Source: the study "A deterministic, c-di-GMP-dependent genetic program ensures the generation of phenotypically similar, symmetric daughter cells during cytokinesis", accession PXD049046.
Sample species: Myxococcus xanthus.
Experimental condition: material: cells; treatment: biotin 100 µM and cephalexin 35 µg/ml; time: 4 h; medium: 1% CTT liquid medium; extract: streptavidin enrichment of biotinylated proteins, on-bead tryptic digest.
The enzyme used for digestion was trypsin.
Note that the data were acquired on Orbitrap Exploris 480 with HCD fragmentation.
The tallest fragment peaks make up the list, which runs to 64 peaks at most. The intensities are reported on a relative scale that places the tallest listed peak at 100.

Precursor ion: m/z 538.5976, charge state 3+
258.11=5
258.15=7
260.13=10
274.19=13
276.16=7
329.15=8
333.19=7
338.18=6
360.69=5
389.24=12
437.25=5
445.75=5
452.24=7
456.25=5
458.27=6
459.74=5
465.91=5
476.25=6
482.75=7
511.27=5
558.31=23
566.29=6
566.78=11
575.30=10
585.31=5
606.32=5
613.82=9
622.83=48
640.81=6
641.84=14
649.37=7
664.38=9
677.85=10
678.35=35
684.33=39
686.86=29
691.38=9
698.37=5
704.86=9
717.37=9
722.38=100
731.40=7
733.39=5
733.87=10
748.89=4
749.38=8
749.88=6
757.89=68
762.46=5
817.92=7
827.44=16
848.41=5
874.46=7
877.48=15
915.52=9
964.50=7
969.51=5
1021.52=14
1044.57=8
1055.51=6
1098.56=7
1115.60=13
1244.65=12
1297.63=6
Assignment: FVSMQGHYNLVYR
Confidence in the match: probable, 90%
Molecular formula: C74H108N20O19S; Share of listed intensity explained: 18%; Cleavages seen: 10 of 12; Measured neutral mass: 1612.771 Da; Order not fixed by the main ion series: N9-L10, Y12-R13
Fragment matches: 338.18 (y2); 437.25 (y3); 482.75 (y7++); 511.27 (y8++); 566.78 (y9-NH3++); 575.30 (y9++); 640.81 (y10++); 664.38 (y5); 684.33 (y11++); 733.87 (y12++); 827.44 (y6); 964.50 (y7); 1021.52 (y8)
Likely co-fragmented peptide: VAAQEAEALRADLEK/3 at m/z 538.62, with 276.16 (y2); 731.40 (y6); 1044.57 (y9); 1115.60 (y10); 1244.65 (y11)